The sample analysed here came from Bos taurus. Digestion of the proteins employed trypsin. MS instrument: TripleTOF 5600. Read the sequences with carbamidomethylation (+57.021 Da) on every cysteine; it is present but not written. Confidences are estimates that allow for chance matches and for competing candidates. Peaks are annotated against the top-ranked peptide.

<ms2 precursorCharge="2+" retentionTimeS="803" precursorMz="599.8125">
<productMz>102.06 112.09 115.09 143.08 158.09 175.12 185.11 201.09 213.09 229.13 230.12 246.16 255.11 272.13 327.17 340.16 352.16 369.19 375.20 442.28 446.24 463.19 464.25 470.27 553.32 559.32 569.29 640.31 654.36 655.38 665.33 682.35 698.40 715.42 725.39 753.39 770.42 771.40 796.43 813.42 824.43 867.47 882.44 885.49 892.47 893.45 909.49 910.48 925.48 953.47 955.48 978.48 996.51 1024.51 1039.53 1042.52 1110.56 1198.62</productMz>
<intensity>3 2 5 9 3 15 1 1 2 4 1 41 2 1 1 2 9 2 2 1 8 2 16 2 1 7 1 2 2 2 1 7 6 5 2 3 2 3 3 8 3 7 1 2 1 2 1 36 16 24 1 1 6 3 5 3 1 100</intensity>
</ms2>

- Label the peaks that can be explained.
  102.06  E immonium
115.09  a2
143.08  b2
158.09  y1-NH3
175.12  y1
201.09  int AE
213.09  int PD
229.13  y2-NH3
246.16  y2
272.13  b3
375.20  y3
446.24  y4
464.25  y8++
470.27  int RLAE
559.32  y5
640.31  b6
682.35  int PDRLAE
698.40  y6-NH3
715.42  y6
725.39  a7
753.39  b7
796.43  a8
813.42  y7-NH3
824.43  b8
909.49  y8-H2O
910.48  y8-NH3
925.48  a9
953.47  b9
996.51  a10
1024.51  b10
1039.53  y9-NH3
1110.56  y10-NH3
1198.62  precursor

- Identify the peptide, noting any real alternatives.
  AAEPDRLAEAR (prob. 99%)

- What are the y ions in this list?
  y1, y2, y3, y4, y5, y6 and y8.

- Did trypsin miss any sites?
  The peptide has 1, after R6.

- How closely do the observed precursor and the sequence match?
  m/z (calc) = 599.8124; error = +0.2 ppm.